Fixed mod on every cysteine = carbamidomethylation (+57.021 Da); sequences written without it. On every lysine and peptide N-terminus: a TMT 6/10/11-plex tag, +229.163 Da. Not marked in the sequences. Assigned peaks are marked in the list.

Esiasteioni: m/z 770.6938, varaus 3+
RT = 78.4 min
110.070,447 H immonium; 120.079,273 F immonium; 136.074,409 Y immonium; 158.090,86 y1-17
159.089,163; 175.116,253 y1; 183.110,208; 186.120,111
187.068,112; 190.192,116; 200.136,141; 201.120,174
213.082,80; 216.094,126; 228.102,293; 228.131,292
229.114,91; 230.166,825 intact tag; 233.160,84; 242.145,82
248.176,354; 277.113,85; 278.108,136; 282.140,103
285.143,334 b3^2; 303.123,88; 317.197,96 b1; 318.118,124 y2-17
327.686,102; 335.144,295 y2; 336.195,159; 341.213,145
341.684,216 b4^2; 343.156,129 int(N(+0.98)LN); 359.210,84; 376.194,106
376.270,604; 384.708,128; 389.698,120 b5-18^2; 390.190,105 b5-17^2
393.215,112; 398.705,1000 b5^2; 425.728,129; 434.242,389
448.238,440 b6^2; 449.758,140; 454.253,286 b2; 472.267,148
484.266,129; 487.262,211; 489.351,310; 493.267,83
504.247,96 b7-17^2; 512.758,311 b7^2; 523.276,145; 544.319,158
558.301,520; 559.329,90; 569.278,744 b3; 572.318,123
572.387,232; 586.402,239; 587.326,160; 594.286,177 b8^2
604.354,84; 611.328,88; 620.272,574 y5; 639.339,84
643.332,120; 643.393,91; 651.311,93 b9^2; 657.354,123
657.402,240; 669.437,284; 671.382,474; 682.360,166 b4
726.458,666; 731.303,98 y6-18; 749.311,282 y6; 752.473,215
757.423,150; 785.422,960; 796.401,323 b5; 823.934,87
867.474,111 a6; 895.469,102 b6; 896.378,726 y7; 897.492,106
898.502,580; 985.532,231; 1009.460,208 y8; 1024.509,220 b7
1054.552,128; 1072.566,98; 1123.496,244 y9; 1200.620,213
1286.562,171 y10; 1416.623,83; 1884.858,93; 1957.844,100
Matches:
  SHN(+0.98)LNVEYNIFEGVECR, 0.99
Molecular formula: C97[13C]4H153N26[15N]O33S
Explained intensity: 44%
Cleavages seen: 14 of 16
Source protein: Dihydropyrimidinase-related protein 4 (Dpysl4, O35098)
Measured neutral mass: 2309.060 Da
Order taken from the database: G13-E15

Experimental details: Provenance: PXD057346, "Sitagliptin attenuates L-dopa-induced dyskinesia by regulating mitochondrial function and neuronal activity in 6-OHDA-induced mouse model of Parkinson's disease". Organism: Mus musculus. The digestion used trypsin. Note that the data were acquired on Orbitrap Exploris 240 with HCD fragmentation.